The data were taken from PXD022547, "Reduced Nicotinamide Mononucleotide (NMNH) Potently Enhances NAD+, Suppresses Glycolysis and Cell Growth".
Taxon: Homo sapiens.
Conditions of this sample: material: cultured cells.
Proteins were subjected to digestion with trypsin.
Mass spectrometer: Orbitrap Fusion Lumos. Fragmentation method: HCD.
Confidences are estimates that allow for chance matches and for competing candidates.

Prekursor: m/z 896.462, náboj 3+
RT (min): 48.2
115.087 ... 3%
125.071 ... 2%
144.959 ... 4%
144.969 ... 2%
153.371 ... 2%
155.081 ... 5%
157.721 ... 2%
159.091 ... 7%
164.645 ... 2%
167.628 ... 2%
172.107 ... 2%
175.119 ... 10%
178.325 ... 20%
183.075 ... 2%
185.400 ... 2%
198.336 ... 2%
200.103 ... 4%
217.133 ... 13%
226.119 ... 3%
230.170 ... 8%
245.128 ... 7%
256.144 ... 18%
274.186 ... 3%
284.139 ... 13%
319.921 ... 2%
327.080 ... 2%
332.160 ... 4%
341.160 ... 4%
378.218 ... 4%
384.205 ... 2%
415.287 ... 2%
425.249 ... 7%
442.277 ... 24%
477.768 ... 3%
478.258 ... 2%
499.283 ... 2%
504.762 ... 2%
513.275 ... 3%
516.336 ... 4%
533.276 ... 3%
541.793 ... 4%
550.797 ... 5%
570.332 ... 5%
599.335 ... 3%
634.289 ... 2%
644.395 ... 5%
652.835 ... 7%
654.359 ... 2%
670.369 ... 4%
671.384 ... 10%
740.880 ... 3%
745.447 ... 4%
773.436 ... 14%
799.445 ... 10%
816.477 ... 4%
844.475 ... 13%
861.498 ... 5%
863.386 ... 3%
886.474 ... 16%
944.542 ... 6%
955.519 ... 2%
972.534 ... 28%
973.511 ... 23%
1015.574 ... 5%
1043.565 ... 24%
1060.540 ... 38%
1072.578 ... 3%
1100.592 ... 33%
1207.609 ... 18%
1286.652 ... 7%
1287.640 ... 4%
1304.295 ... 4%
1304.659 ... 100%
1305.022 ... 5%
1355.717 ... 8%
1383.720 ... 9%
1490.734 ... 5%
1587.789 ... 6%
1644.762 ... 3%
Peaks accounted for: internal-GP at 155.08, immonium W at 159.09, internal-AQ-28 at 172.11, y1 at 175.12, internal-AQ at 200.10, internal-PF-28 at 217.13, internal-QP at 226.12, cleaved tag at 230.17, internal-PF at 245.13, internal-PW-28 at 256.14, y2 at 274.19, internal-PW at 284.14, internal-PFS at 332.16, internal-GPW at 341.16, b5-18^2 at 378.22, internal-GK[+229.1629] at 415.29, y4-17 at 425.25, y4 at 442.28, b7-18^2 at 477.77, b7-17^2 at 478.26, b8-18^2 at 513.28, b3 at 516.34, b9-18^2 at 541.79, b9^2 at 550.80, y5 at 570.33, b10^2 at 599.34, b4 at 644.40, y12^2 at 652.84, y6-17 at 654.36, y6 at 671.38, b12^2 at 740.88, a5 at 745.45, b5 at 773.44, y7 at 799.45, a6 at 816.48, b6 at 844.48, y8 at 886.47, a7 at 944.54, b7-17 at 955.52, b7 at 972.53, y9 at 973.51, a8 at 1015.57, b8 at 1043.57, y10 at 1060.54, b9 at 1100.59, y11 at 1207.61, y12-18 at 1286.65, y12-17 at 1287.64, y12 at 1304.66, b11 at 1383.72, y13 at 1490.73, y14 at 1587.79
Proposed sequence: TGK[+229.1629]QEAQAGPWPFSSSQTQPAVR
Est. probability: 0.99
Mods: a TMT 6/10/11-plex tag on K3
Molecular formula: C115[13C]4H184N33[15N]O37
Explained intensity: 86%
Protein's organism: Homo sapiens
Observed mass: 2686.364 Da